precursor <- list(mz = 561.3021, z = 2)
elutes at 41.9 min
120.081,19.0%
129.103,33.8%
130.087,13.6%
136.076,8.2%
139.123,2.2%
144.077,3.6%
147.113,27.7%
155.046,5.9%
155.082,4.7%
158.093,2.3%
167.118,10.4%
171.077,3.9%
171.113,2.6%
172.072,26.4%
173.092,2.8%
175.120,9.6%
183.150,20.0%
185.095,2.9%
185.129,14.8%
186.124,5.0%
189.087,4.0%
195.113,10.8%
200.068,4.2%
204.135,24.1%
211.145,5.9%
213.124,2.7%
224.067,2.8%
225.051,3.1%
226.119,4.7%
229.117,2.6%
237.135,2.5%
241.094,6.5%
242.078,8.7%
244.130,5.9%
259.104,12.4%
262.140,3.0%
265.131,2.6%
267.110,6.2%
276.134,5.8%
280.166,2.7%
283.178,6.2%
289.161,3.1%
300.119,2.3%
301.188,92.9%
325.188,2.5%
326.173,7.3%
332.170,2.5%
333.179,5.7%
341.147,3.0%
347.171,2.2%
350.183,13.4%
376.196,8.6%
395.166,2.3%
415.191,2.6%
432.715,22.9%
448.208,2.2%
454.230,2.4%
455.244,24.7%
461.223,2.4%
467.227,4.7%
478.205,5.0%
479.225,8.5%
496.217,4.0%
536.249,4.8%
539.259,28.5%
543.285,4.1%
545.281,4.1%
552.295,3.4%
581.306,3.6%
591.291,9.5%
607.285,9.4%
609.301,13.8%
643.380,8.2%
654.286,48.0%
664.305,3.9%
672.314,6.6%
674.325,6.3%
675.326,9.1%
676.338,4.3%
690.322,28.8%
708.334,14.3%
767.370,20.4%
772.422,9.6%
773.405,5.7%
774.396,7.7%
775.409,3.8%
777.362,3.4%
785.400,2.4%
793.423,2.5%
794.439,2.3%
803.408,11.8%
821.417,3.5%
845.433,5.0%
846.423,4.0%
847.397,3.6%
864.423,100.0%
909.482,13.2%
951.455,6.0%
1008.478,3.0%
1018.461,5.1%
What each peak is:
129.10 → y1-H2O
130.09 → y1-NH3
147.11 → y1
185.13 → a2
186.12 → y2-H2O
195.11 → b2-H2O
204.14 → y2
213.12 → b2
283.18 → y3-H2O
301.19 → y3
332.17 → b3-H2O
350.18 → b3
395.17 → internal HEGA
455.24 → y9²⁺
479.23 → b4
536.25 → b5
552.30 → parent-H2O²⁺
607.29 → b6
643.38 → y7
690.32 → b7-H2O
708.33 → b7
772.42 → y8
793.42 → a8
803.41 → b8-H2O
821.42 → b8
909.48 → y9
Likeliest peptide: (+42.01)-AVHEGATIPGK (80%)
Observed mass: 1120.590 Da

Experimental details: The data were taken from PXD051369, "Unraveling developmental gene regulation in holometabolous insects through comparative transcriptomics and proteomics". Species of origin: Bombyx mori. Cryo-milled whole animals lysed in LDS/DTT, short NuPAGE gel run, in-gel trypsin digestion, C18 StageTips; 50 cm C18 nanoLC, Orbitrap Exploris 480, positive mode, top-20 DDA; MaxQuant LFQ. Recorded for this sample: material: whole animal; time: pupa, day 3 post-pupation; stage: pupa. The protease used was trypsin. Setup: Orbitrap Exploris 480, HCD.